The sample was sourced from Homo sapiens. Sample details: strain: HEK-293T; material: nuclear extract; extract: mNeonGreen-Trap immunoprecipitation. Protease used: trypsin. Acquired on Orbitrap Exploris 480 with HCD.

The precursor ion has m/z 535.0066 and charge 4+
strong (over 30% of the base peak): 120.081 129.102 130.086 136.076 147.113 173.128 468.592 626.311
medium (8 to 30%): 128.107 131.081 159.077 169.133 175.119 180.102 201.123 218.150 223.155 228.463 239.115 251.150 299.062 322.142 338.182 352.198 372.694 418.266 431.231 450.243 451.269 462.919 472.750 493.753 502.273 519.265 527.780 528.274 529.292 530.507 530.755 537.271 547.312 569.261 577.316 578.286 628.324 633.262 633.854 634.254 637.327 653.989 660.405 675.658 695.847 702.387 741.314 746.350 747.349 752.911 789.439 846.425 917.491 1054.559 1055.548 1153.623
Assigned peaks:
147.113  y1 +K
218.150  y2 +A
578.286  y15^3
530.755  b9^2
129.102  y1-H2O
130.086  y1-NH3
201.123  y2-NH3
530.507  parent-H2O^4
120.081  imm(F)
First choice: QEFEDRLAASEEETRQAK
Confidence: 90%
Runners-up: n/a
Modified residues: none | Monoisotopic mass: 2136.0083 Da | Precursor mass error: -5.2 ppm | Matched intensity: 27% | Backbone bonds with an ion: 4 of 17 | Source protein: Centrosomal protein of 131 kDa (CEP131, Q9UPN4) | Organism: Homo sapiens | Neutral mass: 2135.997 Da | Residues whose order the peaks leave open: Q1-F3, E4-A9, S10-Q16